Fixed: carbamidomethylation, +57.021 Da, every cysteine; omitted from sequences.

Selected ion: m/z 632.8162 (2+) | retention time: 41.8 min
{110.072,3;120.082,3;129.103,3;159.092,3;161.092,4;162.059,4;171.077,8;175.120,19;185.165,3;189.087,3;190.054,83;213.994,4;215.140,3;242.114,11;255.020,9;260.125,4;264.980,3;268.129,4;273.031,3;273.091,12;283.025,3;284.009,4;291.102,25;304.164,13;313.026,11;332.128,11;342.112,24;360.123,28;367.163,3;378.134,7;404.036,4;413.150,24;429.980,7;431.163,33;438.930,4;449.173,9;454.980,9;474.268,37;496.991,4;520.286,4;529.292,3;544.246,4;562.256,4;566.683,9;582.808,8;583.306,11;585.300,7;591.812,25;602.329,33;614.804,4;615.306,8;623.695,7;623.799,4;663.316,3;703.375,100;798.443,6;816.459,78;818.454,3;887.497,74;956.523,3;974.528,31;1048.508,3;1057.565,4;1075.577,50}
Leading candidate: (ac)-M(ox)TSALTQGLER (almost certain)
Formula: C51H89N15O20S
Calculated mass: 1263.6129 Da
Intensity explained: 75%
Backbone bonds with an ion: 9 of 10
Protein: Ragulator complex protein LAMTOR4 (LAMTOR4, Q0VGL1)
Protein positions: 1-11
Organism: Homo sapiens
Fragment matches:
175.12  y1
304.16  y2
474.27  y4
602.33  y5
703.38  y6
816.46  y7
887.50  y8
974.53  y9
1075.58  y10
190.05  b1
291.10  b2
378.13  b3
449.17  b4
562.26  b5
585.30  y5-NH3
798.44  y7-H2O
956.52  y9-H2O
1057.57  y10-H2O
529.29  y10-H2O++
273.09  b2-H2O
360.12  b3-H2O
431.16  b4-H2O
544.25  b5-H2O
162.06  a1
161.09  int. TS-CO
171.08  int. TS-H2O
189.09  int. TS
215.14  int. LT
242.11  int. TSA-H2O
260.13  int. TSA

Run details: The sample originates from Homo sapiens. Enzyme used for proteolysis: trypsin. Fragmented by HCD.